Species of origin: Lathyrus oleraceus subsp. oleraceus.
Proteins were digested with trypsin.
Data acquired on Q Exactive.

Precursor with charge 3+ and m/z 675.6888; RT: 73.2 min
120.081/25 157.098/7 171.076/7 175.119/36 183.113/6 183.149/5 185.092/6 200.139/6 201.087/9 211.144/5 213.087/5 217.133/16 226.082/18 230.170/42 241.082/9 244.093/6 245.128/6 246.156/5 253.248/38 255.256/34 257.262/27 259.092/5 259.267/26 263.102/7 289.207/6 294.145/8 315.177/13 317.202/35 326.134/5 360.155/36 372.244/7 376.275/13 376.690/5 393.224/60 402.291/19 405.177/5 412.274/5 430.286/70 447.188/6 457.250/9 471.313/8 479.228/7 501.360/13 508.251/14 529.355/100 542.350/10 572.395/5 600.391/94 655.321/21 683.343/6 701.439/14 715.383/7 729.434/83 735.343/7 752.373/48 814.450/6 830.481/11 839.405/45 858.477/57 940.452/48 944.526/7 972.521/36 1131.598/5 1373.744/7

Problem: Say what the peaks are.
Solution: 529.355 [b3], 600.391 [b4], 729.434 [b5], 430.286 [b2], 393.224 [y3], 858.477 [b6], 940.452 [y8], 752.373 [y6], 839.405 [y7], 230.170 [cleaved tag], 360.155 [internal PFD], 972.521 [b7], 175.119 [y1], 317.202 [b1], 120.081 [imm. F], 655.321 [y5], 402.291 [a2], 226.082 [internal EN-H2O], 217.133 [internal PF-CO], 508.251 [y4], 701.439 [a5], 501.360 [a3], 830.481 [a6], 241.082 [internal EE-H2O], 201.087 [internal AE], 157.098 [internal SP-CO], 263.102 [internal FD], 944.526 [a7], 735.343 [y6-NH3], 289.207 [a1], 245.128 [internal PF], 244.093 [internal EN], 447.188 [internal SPFD], 185.092 [internal SP], 412.274 [b2-H2O], 246.156 [y2], 572.395 [a4], 259.092 [internal EE], 376.690 [y6++]

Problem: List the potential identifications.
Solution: (tmt)-SIVAEENLTSPFDFAR (near certain)

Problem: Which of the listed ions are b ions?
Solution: b1, b2, b3, b4, b5, b6 and b7.

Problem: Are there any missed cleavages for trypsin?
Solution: No.